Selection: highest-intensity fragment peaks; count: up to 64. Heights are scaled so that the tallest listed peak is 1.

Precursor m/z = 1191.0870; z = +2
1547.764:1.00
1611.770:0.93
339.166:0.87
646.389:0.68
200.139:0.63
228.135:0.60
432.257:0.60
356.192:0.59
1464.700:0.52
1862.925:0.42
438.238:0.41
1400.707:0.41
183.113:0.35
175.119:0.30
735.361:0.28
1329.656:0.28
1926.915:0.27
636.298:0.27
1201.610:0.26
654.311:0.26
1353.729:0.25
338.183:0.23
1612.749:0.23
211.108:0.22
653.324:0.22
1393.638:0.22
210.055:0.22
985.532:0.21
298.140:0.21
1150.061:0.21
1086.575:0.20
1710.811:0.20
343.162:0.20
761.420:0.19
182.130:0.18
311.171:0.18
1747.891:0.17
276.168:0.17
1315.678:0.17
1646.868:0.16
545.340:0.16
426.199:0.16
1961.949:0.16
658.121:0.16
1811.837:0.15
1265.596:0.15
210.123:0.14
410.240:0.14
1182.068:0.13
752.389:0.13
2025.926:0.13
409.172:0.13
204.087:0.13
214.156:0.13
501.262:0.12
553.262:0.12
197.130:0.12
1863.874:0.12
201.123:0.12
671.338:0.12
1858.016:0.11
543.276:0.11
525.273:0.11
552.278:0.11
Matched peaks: 175.119 y1+ | 276.168 y2+ | 432.257 y4+ | 545.340 y5+ | 646.389 y6+ | 761.420 y7+ | 1265.596 y11+ | 1464.700 y13+ | 1611.770 y14+ | 1926.915 y17+ | 228.135 b2+ | 356.192 b3+ | 671.338 b6+ | 1086.575 y10-CH4SO+ | 1201.610 y11-CH4SO+ | 1400.707 y13-CH4SO+ | 1547.764 y14-CH4SO+ | 1747.891 y16-CH4SO+ | 1862.925 y17-CH4SO+ | 210.123 b2-H2O+ | 211.108 b2-NH3+ | 338.183 b3-H2O+ | 339.166 b3-NH3+ | 438.238 b4-NH3+ | 552.278 b5-H2O+ | 553.262 b5-NH3+ | 653.324 b6-H2O+ | 654.311 b6-NH3+ | 752.389 b7-H2O+ | 200.139 a2+ | 1182.068 precursor-H2O++ | 183.113 int TV-H2O | 201.123 int TV | 343.162 int QVD
Best candidate: QVQVDTVFAQDEM[Oxidation]IDTIGVTR
Assignment confidence: secure
Other candidates: n/a
Modifications: oxidation on M13
Precursor error: +0.6 ppm
Backbone bonds with an ion: 13 of 20
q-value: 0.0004
Order not fixed by the main ion series: Q1-V2, D5-T6, A9-Q10, D11-I14, G18-V19

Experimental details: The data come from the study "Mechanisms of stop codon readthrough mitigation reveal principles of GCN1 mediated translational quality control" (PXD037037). Species in the dataset: Caenorhabditis elegans and Homo sapiens. Digested with trypsin. Tandem mass spectra were obtained on Q Exactive HF by means of HCD fragmentation.